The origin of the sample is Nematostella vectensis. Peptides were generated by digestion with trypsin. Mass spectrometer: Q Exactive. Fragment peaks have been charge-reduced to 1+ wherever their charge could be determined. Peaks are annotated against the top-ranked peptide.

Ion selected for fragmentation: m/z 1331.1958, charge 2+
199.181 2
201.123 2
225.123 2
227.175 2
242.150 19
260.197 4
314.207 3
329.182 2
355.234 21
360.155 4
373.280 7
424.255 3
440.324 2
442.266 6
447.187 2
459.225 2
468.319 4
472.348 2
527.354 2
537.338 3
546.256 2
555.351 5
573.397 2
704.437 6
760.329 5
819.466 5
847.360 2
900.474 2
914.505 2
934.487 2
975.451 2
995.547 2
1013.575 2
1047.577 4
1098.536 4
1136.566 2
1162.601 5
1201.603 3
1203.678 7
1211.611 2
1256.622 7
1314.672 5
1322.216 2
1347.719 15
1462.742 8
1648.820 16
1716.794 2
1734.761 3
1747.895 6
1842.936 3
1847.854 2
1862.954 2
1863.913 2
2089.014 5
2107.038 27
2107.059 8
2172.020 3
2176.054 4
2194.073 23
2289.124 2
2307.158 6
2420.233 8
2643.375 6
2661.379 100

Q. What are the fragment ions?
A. {"260.197": "y2", "373.280": "y3", "472.348": "y4", "573.397": "y5", "704.437": "y6", "819.466": "y7", "934.487": "y8", "1047.577": "y9", "1162.601": "y10", "1347.719": "y12", "1462.742": "y13", "1648.820": "y14", "1747.895": "y15", "2107.038": "y18", "2194.073": "y19", "2307.158": "y20", "2420.233": "y21", "242.150": "b2", "355.234": "b3", "468.319": "b4", "555.351": "b5", "914.505": "b8", "1013.575": "b9", "1314.672": "b11", "1842.936": "b16", "2089.014": "b18", "2289.124": "b20", "1201.603": "b21^2+", "2176.054": "y19-H2O", "225.123": "b2-NH3", "537.338": "b5-H2O", "995.547": "b9-H2O", "2172.020": "b19-H2O", "440.324": "a4", "527.354": "a5", "2661.379": "p", "199.181": "internal-LL-CO", "201.123": "internal-LS", "227.175": "internal-LL", "314.207": "internal-LLS", "360.155": "internal-PFD", "442.266": "internal-QLLS", "447.187": "internal-SPFD", "459.225": "internal-PFDV", "760.329": "internal-PFDVWD"}

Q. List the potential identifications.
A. LQLLSPFDVWDGKDLDDMTVLIK
Certainty: 99%